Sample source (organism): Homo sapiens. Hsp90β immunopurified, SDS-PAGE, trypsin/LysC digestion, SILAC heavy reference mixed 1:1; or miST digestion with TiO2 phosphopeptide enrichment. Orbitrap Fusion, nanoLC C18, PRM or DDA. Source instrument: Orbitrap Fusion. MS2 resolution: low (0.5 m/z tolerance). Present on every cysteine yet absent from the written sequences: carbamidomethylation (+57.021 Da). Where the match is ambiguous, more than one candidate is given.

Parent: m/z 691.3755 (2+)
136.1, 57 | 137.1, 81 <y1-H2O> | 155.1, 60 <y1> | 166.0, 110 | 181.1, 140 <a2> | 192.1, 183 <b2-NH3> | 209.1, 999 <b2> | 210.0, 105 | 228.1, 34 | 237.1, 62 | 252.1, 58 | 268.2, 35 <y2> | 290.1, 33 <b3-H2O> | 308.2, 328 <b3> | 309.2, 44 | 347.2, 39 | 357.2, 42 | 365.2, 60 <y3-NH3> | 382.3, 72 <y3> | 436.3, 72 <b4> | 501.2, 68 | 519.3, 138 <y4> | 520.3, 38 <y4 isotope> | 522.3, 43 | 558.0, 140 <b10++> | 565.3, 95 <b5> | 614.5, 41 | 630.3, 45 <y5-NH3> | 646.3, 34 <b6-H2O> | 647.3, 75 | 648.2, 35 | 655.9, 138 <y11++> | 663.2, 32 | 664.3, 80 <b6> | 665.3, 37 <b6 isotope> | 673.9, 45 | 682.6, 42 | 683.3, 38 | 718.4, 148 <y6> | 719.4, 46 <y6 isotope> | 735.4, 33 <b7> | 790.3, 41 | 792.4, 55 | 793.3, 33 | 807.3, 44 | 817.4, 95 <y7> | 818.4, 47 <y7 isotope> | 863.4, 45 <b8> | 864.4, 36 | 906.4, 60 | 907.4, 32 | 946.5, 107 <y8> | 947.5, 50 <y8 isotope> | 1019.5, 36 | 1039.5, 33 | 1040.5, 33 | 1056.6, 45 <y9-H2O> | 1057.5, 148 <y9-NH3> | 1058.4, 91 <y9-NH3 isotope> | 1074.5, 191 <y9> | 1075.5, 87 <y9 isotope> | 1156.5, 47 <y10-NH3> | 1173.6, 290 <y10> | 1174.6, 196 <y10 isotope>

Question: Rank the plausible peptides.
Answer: AHVQEVAQHNLK[Label:13C(6)15N(2)] (99%)

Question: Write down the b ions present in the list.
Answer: b2, b3, b4, b5, b6, b7, b8 and b10.